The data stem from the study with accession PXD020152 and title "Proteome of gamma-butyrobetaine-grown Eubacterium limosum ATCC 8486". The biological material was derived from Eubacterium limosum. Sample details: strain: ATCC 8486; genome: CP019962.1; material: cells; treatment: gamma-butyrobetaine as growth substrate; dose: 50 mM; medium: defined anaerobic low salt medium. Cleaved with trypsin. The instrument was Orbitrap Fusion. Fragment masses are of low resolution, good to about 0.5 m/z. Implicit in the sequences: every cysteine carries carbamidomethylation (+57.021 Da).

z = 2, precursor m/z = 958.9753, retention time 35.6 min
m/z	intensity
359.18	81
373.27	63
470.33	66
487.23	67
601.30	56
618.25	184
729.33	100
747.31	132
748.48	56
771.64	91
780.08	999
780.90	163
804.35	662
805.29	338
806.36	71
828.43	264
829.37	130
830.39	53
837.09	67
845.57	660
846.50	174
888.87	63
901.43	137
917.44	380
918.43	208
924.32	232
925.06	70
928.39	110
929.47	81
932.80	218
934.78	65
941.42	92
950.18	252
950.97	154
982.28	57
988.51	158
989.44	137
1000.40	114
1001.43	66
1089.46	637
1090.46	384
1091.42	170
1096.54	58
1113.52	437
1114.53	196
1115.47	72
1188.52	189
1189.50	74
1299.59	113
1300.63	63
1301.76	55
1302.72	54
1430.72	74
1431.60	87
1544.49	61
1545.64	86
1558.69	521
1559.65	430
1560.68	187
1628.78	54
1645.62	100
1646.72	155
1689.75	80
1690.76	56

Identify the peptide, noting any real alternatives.
VQMPCLVTALGEMNTPR
Reliability: 99%
Competing matches: none in contention

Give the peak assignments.
* 359.18 = b3
* 373.27 = y3
* 470.33 = y4-NH3
* 487.23 = y4
* 601.30 = y5-NH3
* 618.25 = y5
* 729.33 = b6
* 747.31 = y6
* 748.48 = y6 M+1
* 780.08 = y14(2+)
* 804.35 = y7
* 805.29 = y7 M+1
* 828.43 = b7
* 829.37 = b7 M+1
* 845.57 = y15(2+)
* 901.43 = a8
* 917.44 = y8
* 918.43 = y8 M+1
* 950.18 = p-H2O(2+)
* 988.51 = y9
* 1000.40 = b9
* 1001.43 = b9 M+1
* 1089.46 = y10
* 1090.46 = y10 M+1
* 1096.54 = b10-NH3
* 1113.52 = b10
* 1114.53 = b10 M+1
* 1188.52 = y11
* 1189.50 = y11 M+1
* 1299.59 = b12
* 1300.63 = b12 M+1
* 1430.72 = b13
* 1558.69 = y14
* 1559.65 = y14 M+1
* 1628.78 = b15-NH3
* 1645.62 = b15
* 1689.75 = y15
* 1690.76 = y15 M+1

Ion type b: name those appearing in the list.
b3, b6, b7, b9, b10, b12, b13 and b15.

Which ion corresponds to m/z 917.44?
Assignment for m/z 917.44: y8, i.e. the last 8 residues (LGEMNTPR), charge 1+.

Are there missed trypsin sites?
Count: 0.